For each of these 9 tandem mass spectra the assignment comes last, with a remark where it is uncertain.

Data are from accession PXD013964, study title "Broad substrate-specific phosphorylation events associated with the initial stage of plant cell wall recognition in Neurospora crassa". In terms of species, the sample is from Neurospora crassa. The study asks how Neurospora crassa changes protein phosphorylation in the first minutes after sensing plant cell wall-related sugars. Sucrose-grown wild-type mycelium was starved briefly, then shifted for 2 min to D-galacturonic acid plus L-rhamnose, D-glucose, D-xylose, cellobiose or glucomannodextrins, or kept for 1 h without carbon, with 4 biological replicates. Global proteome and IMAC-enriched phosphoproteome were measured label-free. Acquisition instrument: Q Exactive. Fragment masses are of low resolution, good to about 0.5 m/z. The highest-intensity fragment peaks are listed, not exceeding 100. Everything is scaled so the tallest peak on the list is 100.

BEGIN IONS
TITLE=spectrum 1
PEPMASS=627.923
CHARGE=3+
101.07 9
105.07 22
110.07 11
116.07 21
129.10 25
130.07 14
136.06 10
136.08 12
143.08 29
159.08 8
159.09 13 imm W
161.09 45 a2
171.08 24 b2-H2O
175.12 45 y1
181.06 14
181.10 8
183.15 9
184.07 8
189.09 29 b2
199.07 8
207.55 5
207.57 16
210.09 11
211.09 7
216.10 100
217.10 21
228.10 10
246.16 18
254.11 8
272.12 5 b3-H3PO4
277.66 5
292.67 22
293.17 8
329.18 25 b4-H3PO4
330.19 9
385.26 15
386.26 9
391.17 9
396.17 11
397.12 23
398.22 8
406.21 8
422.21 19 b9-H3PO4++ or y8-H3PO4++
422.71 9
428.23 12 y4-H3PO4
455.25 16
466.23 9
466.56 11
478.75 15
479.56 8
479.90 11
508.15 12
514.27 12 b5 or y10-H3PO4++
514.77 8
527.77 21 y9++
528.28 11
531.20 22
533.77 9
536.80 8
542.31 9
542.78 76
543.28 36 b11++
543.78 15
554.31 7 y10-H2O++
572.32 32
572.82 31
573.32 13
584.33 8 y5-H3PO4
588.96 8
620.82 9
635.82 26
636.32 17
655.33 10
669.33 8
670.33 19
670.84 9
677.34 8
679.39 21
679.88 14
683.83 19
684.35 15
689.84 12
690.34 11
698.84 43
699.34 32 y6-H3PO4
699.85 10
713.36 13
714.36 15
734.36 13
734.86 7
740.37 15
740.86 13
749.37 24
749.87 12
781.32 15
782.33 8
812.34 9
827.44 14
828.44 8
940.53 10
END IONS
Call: TST(ph)GSWGAIGSDRPS(ph)SR
P(correct): 0.30
Alternative assignments: TST(ph)GSWGAIGSDRPSS(ph)R (prob. 0.20); TS(ph)TGSWGAIGSDRPS(ph)SR (prob. 0.15); TSTGS(ph)WGAIGSDRPS(ph)SR (prob. 0.15)

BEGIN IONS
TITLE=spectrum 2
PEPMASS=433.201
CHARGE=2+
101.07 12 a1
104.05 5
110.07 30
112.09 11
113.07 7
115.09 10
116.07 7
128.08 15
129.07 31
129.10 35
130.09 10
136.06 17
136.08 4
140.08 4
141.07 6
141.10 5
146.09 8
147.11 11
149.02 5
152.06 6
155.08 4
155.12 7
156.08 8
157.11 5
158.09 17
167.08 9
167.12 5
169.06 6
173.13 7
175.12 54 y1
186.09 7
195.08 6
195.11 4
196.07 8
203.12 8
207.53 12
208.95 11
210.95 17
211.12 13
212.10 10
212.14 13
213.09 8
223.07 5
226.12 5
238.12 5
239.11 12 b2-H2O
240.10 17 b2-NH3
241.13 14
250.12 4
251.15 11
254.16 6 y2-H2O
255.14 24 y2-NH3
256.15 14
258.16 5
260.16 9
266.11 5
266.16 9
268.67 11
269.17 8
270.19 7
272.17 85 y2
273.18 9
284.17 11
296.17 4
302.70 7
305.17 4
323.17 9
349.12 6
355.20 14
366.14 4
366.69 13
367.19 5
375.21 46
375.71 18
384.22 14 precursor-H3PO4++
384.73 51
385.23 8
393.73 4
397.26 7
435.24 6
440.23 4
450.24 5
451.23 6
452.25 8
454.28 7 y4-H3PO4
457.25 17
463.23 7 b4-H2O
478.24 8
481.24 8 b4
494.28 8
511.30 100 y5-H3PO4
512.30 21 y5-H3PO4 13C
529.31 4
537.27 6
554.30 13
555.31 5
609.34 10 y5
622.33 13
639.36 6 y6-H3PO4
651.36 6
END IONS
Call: QQGS(ph)LPR
P(correct): 0.99

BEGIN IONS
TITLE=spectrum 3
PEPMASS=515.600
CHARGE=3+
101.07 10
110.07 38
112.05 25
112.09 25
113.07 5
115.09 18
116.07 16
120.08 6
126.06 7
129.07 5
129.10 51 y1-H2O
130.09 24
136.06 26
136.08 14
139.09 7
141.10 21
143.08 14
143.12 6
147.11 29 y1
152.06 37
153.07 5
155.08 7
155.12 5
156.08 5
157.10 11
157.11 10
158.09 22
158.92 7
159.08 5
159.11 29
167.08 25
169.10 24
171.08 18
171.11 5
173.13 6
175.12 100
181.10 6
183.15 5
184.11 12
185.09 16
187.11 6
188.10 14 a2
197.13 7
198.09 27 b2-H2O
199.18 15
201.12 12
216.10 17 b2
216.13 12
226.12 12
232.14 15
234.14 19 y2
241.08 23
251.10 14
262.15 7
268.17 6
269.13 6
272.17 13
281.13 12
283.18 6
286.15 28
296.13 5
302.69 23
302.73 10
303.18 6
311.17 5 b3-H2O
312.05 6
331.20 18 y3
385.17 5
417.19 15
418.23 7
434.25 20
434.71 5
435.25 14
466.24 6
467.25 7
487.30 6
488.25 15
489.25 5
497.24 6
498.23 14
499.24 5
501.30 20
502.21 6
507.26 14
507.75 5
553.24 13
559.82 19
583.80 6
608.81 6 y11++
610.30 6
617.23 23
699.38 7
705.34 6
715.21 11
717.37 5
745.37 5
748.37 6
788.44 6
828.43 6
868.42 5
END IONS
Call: NTIPPRT(ph)PVASPSK
P(correct): 0.70
Alternative assignments: NTIPPRTPVAS(ph)PSK (prob. 0.30)

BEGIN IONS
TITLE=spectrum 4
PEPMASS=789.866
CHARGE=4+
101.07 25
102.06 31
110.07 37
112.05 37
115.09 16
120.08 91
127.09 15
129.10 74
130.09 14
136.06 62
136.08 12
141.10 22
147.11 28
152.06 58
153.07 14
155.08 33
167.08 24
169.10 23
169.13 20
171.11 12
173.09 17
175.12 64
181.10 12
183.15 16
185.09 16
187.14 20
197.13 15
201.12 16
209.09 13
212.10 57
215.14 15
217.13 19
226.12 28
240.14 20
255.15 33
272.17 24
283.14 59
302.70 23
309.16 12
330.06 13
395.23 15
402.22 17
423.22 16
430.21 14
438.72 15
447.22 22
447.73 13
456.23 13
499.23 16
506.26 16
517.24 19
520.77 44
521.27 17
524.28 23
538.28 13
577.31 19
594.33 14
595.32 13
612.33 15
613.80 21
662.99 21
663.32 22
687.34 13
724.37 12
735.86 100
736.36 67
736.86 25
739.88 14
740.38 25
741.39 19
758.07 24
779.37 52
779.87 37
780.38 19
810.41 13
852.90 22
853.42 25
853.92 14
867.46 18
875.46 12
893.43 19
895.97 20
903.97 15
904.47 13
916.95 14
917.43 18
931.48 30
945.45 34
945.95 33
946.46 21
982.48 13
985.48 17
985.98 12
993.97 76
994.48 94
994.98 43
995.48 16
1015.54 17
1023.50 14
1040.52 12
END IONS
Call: no peptide assigned

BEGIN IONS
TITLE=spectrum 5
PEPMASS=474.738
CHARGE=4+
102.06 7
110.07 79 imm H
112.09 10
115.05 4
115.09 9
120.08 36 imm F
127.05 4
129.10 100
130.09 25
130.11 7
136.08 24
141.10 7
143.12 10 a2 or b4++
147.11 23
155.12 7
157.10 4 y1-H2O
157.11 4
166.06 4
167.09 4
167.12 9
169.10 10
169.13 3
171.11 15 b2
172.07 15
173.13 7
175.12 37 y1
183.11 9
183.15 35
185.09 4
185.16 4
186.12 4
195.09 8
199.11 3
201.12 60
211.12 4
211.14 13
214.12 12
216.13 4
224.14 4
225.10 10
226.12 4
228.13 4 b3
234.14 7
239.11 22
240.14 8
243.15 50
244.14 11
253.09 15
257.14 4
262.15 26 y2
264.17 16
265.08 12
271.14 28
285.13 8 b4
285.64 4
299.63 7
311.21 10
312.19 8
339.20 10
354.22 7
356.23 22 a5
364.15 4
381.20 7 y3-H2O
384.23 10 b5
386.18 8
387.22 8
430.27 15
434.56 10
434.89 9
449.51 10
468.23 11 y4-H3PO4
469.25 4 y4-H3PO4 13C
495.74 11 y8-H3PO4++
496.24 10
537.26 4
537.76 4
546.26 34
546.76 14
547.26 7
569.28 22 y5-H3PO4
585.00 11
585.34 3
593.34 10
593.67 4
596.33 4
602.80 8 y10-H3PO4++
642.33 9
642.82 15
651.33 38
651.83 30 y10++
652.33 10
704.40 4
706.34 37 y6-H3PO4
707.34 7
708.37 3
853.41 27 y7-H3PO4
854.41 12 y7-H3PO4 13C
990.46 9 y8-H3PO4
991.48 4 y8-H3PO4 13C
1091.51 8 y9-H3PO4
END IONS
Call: IGGGVLPITHFHTS(ph)HSR
P(correct): 0.75
Alternative assignments: IGGGVLPITHFHTSHS(ph)R (prob. 0.20)

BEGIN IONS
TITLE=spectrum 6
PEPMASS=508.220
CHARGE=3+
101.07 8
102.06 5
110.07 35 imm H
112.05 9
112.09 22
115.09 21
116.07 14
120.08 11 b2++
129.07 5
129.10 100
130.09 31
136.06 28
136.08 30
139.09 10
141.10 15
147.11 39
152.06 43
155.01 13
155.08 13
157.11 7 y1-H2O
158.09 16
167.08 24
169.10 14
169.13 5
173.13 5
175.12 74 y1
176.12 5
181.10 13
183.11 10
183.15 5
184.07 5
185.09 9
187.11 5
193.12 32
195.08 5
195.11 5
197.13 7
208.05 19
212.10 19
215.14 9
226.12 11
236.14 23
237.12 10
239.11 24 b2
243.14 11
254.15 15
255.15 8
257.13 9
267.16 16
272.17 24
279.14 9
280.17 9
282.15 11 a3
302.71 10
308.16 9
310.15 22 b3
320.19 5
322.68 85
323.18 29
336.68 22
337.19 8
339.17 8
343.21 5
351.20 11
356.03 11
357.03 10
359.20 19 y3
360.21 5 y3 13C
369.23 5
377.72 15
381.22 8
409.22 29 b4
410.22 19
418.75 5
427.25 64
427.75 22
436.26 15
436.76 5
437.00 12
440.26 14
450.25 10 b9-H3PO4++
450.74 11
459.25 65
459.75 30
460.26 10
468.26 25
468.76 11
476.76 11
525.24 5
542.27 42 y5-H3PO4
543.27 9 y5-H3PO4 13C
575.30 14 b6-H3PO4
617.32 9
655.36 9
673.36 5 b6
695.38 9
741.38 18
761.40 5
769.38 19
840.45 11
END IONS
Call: THAVPS(ph)PLNS(ph)PSR
P(correct): 0.99

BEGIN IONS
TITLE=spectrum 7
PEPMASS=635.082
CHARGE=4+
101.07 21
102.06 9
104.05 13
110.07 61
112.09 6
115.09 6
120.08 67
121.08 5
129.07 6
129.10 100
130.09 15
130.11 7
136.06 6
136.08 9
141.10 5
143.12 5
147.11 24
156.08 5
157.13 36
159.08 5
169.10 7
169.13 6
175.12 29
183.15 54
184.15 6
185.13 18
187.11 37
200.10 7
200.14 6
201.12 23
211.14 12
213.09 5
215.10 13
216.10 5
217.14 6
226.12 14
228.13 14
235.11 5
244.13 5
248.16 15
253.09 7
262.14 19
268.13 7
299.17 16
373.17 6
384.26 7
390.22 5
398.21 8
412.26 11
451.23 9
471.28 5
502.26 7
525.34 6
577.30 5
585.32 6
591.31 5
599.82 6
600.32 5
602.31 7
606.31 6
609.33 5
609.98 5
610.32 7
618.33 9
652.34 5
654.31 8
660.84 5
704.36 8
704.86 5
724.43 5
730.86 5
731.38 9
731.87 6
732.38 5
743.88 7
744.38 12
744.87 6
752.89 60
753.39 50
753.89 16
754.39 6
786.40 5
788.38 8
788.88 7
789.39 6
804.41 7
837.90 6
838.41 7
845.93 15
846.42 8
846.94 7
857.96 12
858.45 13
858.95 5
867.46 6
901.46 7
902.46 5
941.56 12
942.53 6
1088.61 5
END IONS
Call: no confident match

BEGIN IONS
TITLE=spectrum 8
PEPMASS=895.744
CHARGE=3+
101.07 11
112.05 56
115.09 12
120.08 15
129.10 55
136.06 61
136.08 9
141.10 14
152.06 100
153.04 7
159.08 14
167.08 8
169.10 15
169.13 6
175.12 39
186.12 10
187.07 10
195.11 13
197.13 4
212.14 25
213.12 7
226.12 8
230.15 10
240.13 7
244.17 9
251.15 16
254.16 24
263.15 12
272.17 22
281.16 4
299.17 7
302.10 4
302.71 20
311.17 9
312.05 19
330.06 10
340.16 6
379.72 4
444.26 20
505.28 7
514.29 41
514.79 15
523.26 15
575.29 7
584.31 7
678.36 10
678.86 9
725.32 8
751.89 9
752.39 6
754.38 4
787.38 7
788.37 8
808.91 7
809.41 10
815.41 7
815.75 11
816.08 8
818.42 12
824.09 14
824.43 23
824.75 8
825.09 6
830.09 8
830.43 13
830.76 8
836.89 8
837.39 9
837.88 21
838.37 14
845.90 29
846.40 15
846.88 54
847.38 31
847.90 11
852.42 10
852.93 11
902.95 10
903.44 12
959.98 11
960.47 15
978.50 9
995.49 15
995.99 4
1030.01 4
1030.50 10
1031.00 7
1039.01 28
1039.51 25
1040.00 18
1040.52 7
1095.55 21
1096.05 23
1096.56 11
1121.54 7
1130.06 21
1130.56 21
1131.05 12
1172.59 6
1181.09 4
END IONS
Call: not identified

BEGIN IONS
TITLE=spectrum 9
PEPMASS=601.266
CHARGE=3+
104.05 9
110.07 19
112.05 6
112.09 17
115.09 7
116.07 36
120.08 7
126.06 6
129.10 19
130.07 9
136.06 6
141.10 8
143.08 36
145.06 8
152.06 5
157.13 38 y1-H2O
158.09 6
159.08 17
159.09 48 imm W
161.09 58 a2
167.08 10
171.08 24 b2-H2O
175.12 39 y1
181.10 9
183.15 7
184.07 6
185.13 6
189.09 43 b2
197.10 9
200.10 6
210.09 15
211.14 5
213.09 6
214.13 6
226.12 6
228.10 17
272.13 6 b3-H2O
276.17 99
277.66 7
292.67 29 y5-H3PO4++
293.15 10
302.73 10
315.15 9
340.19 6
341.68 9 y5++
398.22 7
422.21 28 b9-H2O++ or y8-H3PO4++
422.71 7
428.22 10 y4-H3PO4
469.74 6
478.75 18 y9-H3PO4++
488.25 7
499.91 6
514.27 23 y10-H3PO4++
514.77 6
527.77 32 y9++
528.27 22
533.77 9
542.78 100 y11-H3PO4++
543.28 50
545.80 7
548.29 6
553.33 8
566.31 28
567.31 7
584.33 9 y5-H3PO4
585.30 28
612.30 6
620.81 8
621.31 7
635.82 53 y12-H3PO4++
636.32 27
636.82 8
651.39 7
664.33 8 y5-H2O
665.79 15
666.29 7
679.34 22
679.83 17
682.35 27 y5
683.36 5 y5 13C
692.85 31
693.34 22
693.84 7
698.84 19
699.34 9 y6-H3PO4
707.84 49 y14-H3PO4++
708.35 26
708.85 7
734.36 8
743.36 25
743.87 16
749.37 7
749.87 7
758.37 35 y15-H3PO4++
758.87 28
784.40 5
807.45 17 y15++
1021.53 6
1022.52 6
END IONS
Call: TSTGSWGAIGSDRPS(ph)SR
P(correct): 0.90
Alternative assignments: TSTGSWGAIGSDRPSS(ph)R (prob. 0.05)